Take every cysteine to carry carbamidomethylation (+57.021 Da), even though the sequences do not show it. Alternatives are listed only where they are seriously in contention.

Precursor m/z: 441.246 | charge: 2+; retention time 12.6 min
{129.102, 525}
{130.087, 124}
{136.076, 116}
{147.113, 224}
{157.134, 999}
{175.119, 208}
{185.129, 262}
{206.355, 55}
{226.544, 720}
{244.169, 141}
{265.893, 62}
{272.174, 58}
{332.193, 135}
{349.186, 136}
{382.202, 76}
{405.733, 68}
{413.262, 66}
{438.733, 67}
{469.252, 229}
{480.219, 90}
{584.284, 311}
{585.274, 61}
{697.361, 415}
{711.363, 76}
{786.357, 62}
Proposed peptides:
1. ALLDHNAK [confident]
PTMs: none
Calculated monoisotopic mass: 880.4767 Da
Explained intensity: 67%
Bond coverage: 6 of 7
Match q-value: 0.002
Protein: NAD-binding protein (FOMPIDRAFT_75701, S8FDM6)
Position in protein: 47-54
Measured neutral mass: 880.477 Da
Residues the ladder does not order: N6-A7
Peak annotations:
- a2, 157.134
- y1-18, 129.102
- y6, 697.361
- y5, 584.284
- b2, 185.129
- y4, 469.252
- y1, 147.113
- y6^2+, 349.186
- y3, 332.193
- y1-17, 130.087
- int(LDHN), 480.219
- y7^2+, 405.733

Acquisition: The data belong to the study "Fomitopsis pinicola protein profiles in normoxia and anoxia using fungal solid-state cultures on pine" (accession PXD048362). The origin of the sample is Fomitopsis pinicola. Digested with trypsin. Mass spectrometer used: Orbitrap Exploris 480.